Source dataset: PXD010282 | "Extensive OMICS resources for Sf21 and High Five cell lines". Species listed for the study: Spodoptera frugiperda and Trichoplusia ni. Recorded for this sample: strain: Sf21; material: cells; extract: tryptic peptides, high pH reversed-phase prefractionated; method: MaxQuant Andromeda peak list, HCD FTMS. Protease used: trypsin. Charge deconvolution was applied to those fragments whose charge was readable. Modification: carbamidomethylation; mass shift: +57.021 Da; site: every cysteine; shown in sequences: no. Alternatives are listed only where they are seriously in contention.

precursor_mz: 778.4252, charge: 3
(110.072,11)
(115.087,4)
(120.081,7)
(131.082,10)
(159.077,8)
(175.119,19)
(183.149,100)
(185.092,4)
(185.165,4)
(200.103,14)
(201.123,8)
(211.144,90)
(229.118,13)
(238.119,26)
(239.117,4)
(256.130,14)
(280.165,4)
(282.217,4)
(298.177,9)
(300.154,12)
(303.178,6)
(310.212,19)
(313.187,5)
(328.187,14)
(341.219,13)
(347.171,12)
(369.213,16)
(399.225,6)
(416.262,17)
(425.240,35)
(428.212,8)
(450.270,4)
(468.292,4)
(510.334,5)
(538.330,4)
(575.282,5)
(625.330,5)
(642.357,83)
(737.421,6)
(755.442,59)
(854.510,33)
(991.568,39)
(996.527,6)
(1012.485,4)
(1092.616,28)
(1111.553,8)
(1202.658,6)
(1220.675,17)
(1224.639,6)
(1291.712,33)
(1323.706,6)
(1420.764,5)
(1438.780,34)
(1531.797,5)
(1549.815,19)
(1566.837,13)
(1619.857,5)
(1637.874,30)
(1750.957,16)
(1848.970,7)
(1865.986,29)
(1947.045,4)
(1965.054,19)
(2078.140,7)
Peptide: ASPLVDLAQFAQTHVLPELQR (prob. 0.99)
Elemental formula: C105H169N29O31
Precursor error: -0.1 ppm
Share of listed intensity explained: 93%
From protein: Exportin-2 (LOC118277549, A0A9R0EWW2)
Protein positions: 453-473
Organism: Spodoptera frugiperda
Fragment annotation: 183.149 = PL-CO internal, 211.144 = PL internal, 642.357 = y(5), 755.442 = y(6), 991.568 = y(8), 425.240 = PLVD internal, 1438.780 = y(12), 854.510 = y(7), 1291.712 = y(11), 1637.874 = y(14), 1865.986 = y(16), 1092.616 = y(9), 238.119 = b(3)-H2O, 1965.054 = y(17), 310.212 = PLV internal, 175.119 = y(1), 1549.815 = y(13)-NH3, 1220.675 = y(10), 416.262 = y(3), 1750.957 = y(15), 369.213 = b(4), 200.103 = AQ internal, 256.130 = b(3), 328.187 = LVD internal, 1566.837 = y(13), 229.118 = DL internal, 341.219 = a(4), 300.154 = DLA internal, 347.171 = AQF internal, 110.072 = immonium H, 131.082 = a(2), 298.177 = SPL internal, 159.077 = b(2), 201.123 = DL-CO internal, 428.212 = DLAQ internal, 1848.970 = y(16)-NH3, 120.081 = immonium F, 2078.140 = y(18), 1202.658 = y(10)-H2O, 399.225 = VDLA internal, 303.178 = y(2), 1420.764 = y(12)-H2O, 313.187 = LAQ internal, 625.330 = y(5)-NH3, 1619.857 = y(14)-H2O, 185.092 = SP internal, 280.165 = SPL-H2O internal, 450.270 = b(5)-H2O, 1947.045 = y(17)-H2O